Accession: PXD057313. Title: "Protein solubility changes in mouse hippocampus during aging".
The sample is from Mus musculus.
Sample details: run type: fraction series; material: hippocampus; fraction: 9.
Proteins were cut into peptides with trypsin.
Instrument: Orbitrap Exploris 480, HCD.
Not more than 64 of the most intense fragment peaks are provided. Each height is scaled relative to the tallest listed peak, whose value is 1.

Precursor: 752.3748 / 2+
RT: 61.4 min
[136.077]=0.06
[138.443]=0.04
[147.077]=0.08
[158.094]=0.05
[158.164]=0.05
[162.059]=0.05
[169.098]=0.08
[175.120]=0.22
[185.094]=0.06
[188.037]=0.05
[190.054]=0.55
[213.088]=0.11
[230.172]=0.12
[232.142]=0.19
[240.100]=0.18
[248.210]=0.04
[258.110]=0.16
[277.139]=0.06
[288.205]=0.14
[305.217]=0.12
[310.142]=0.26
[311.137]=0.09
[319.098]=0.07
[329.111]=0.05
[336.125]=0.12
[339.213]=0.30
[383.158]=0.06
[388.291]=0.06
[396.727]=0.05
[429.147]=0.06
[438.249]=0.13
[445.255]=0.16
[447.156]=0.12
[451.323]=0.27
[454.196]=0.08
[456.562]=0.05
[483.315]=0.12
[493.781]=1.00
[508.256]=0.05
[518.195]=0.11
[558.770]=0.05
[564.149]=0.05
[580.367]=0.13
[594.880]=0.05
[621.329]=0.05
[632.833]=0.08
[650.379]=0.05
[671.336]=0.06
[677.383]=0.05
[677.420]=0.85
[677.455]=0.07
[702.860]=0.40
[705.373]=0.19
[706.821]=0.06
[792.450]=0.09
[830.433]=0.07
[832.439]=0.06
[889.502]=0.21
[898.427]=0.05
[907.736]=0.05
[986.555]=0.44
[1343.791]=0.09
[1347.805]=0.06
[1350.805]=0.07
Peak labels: 451.323 y1, 580.367 y2, 677.420 y3, 792.450 y4, 889.502 y5, 445.255 y5++, 986.555 y6, 493.781 y6++, 190.054 b1, 319.098 b2, 447.156 b3, 518.195 b4, 383.158 b3-CH4SO, 429.147 b3-H2O, 454.196 b4-CH4SO, 162.059 a1, 169.098 int(AP), 185.094 int(PD-CO), 213.088 int(PD), 240.100 int(EQ-H2O), 258.110 int(EQ), 310.142 int(PPD), 305.217 whole tag
Candidates, best first:
- (+42.01)-M(+15.99)EQAPPDPEK(+304.21) [very strong, 99%]
PTMs: acetylation on the N-terminus, oxidation on M1 and a TMTpro tag on K10 | Molecular formula: C58[13C]7H103N13[15N]2O23S | Error: +6.8 ppm | Matched intensity: 58% | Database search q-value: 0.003 | Species: Mus musculus | Neutral mass: 1502.735 Da | Residues whose order the peaks leave open: none